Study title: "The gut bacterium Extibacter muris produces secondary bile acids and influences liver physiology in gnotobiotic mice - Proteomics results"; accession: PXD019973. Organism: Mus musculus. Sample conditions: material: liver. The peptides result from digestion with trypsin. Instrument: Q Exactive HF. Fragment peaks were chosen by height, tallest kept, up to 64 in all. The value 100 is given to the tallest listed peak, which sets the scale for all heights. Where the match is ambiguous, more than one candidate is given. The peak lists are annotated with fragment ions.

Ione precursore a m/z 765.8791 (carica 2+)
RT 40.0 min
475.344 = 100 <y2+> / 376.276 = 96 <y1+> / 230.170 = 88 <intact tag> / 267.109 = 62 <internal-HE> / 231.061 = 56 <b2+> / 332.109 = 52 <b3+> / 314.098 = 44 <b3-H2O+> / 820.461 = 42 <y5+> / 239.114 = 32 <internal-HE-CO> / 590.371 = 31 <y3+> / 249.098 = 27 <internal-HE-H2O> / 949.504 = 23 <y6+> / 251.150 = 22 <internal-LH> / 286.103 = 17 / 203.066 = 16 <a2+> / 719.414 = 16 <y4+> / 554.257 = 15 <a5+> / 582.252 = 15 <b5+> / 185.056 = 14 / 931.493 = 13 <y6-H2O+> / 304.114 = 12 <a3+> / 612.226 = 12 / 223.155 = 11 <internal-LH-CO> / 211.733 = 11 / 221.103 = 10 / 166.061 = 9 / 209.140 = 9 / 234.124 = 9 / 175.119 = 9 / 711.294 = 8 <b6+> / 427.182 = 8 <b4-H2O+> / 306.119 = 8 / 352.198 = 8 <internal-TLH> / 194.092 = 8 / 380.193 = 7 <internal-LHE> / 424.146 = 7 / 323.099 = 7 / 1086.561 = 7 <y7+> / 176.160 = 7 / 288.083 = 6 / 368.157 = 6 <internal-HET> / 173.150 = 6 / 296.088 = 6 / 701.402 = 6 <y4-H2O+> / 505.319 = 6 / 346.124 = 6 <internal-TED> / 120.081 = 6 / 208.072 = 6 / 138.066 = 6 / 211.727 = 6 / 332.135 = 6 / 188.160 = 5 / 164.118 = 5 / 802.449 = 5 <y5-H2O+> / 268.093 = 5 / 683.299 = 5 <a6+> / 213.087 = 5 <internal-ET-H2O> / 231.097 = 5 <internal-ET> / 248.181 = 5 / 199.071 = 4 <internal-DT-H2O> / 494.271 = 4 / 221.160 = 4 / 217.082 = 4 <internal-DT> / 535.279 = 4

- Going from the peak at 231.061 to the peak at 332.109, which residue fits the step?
  The gap equals 101.048 and corresponds to threonine (T), which has a residue mass of 101.048.

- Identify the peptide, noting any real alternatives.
  DDTLHETEDVK[TMT6plex]
Confidence: 99%

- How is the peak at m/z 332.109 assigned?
  That peak, m/z 332.109, is b3+: the first 3 residues (DDT), charge 1+.

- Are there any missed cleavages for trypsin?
  Zero.